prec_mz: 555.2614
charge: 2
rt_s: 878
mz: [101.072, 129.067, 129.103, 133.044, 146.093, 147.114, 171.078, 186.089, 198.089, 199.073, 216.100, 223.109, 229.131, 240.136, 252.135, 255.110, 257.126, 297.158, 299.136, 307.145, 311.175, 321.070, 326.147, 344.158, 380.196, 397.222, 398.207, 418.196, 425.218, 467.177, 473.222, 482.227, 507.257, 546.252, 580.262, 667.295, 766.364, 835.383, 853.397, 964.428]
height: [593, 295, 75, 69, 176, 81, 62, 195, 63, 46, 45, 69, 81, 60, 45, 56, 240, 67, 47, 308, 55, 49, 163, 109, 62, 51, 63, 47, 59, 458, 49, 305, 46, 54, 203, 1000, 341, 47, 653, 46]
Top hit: AGQSVSLC[Carbamidomethyl]C[Carbamidomethyl]K [0.99]
Modified residues: carbamidomethylation on C8 and carbamidomethylation on C9; Mass error: +7.0 ppm; Explained intensity: 85%; Cleavages seen: 8 of 9; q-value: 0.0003; Order taken from the database: A1-G2
Fragment matches: a2+ 101.072 | b2+ 129.067 | y1-H2O+ 129.103 | imm(C(cam)) 133.044 | y1+ 147.114 | int GQ 186.089 | int QS-H2O 198.089 | int QS 216.100 | a3+ 229.131 | b3+ 257.126 | y2+ 307.145 | int C[Carbamidomethyl]C[Carbamidomethyl] 321.070 | b4-H2O+ 326.147 | b4+ 344.158 | y7-H2O++ 418.196 | b5-H2O+ 425.218 | y3+ 467.177 | y8-H2O++ 482.227 | prec-H2O++ 546.252 | y4+ 580.262 | y5+ 667.295 | y6+ 766.364 | y7-H2O+ 835.383 | y7+ 853.397 | y8-NH3+ 964.428

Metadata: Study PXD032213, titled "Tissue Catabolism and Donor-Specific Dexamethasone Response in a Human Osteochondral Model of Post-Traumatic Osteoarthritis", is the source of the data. Sampled organism(s): Homo sapiens. The sample: material: explant culture medium; clinical group: normal (Collins grade 0-1); treatment: mechanical injury + TNF-alpha/IL-6/sIL-6R; dose: 60% strain impact; 25 ng/mL TNF-alpha + 50 ng/mL IL-6 + 250 ng/mL sIL-6R; time: pooled medium days 3-21; medium: low-glucose phenol red-free DMEM. Protein cleavage by trypsin. The instrument was Q Exactive HF-X, and the fragmentation method was HCD.